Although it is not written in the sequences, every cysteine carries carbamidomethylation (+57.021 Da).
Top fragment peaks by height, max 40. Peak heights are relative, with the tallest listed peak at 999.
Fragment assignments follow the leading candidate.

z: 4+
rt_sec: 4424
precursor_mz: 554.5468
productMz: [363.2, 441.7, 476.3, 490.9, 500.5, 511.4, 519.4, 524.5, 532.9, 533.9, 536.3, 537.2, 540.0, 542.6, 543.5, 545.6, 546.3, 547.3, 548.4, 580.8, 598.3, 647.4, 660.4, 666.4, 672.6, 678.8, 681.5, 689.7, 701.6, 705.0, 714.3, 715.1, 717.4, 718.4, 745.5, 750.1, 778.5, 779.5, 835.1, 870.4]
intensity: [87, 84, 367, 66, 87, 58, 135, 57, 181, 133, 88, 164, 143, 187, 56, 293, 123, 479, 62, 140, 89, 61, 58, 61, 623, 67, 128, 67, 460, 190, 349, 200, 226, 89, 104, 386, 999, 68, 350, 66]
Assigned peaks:
ion	m/z
y3	363.2
y4	476.3
y5	547.3
y6	660.4
y7	717.4
y11(2+)	545.6
y20(3+)	672.6
y21(3+)	701.6
b14(2+)	714.3
b15(2+)	750.1
b16(2+)	778.5
b16(3+)	519.4
b17(2+)	835.1
b18(3+) or y17-H2O(3+)	580.8
y5 13C	548.4
y7 13C	718.4
Call: LSSGLRIN[Deamidated]RAGDDAAGLAISEK
Posterior probability: 0.75
Neutral mass: 2214.158 Da

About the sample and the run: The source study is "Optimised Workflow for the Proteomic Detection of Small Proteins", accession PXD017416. Taxonomy: Bacillus subtilis subsp. subtilis str. 168. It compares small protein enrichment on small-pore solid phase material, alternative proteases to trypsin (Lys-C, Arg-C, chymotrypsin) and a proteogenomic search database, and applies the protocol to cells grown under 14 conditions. Conditions of this sample: strain: 168 trp+; material: cells; extract: Lys-C digest; method: LTQ Orbitrap Elite, CID. Digestion was done with trypsin. Fragmentation = CID. Low-resolution MS/MS; allow 0.5 m/z on fragment masses.